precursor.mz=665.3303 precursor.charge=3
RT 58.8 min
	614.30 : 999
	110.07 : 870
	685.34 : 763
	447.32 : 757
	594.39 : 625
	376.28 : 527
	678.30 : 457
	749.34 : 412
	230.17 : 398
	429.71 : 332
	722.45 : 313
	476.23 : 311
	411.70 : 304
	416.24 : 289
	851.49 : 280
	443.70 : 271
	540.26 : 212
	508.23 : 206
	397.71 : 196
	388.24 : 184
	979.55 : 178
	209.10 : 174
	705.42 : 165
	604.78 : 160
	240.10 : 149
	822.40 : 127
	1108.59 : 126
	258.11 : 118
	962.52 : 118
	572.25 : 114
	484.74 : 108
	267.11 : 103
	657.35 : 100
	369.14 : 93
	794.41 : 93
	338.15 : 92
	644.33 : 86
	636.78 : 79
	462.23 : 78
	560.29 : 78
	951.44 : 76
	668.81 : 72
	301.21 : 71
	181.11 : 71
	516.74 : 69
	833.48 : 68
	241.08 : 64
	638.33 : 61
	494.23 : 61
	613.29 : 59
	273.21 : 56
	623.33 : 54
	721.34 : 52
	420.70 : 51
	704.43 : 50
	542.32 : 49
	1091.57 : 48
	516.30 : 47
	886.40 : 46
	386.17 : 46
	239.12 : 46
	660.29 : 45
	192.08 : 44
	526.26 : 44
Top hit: (+229.16)-ADM(+15.99)DAHEQEQFAK(+229.16)
Conf.: confident, 99%
Modified residues: a TMT 6/10/11-plex tag on the N-terminus, oxidation on M3 and a TMT 6/10/11-plex tag on K13; Theoretical neutral mass: 1992.9617 Da; Error: +3.7 ppm; Bonds covered: 11 of 12; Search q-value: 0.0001; Source protein: Methyl-accepting chemotaxis sensory transducer (Dhaf_2112, B8FS10); Protein positions: 106-118; Observed mass: 1992.969 Da
Identified fragments:
* 376.28 = y_1+
* 447.32 = y_2+
* 594.39 = y_3+
* 722.45 = y_4+
* 851.49 = y_5+
* 979.55 = y_6+
* 1108.59 = y_7+
* 623.33 = y_8++
* 301.21 = b_1+
* 416.24 = b_2+
* 678.30 = b_4+
* 749.34 = b_5+
* 886.40 = b_6+
* 443.70 = b_6++
* 508.23 = b_7++
* 572.25 = b_8++
* 636.78 = b_9++
* 704.43 = y_4-H2O+
* 705.42 = y_4-NH3+
* 833.48 = y_5-H2O+
* 962.52 = y_6-NH3+
* 1091.57 = y_7-NH3+
* 614.30 = b_4-CH4SO+
* 660.29 = b_4-H2O+
* 685.34 = b_5-CH4SO+
* 822.40 = b_6-CH4SO+
* 951.44 = b_7-CH4SO+
* 273.21 = a_1+
* 388.24 = a_2+
* 721.34 = a_5+
* 181.11 = int(AH-CO)
* 209.10 = int(AH)
* 239.12 = int(HE-CO)
* 240.10 = int(EQ-H2O)
* 258.11 = int(EQ)
* 267.11 = int(HE)
* 338.15 = int(AHE)
* 386.17 = int(QEQ)
* 110.07 = imm. H
* 230.17 = intact tag

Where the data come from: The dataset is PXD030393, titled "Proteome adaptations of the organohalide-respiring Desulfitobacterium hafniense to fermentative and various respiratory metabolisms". The biological source of the sample is Desulfitobacterium hafniense DCB-2. Recorded for this sample: strain: DCB-2; material: cells; extract: OFF-Gel peptide fraction; fraction: 01. Digest: trypsin. Fragmentation: HCD; instrument: Orbitrap Fusion Lumos.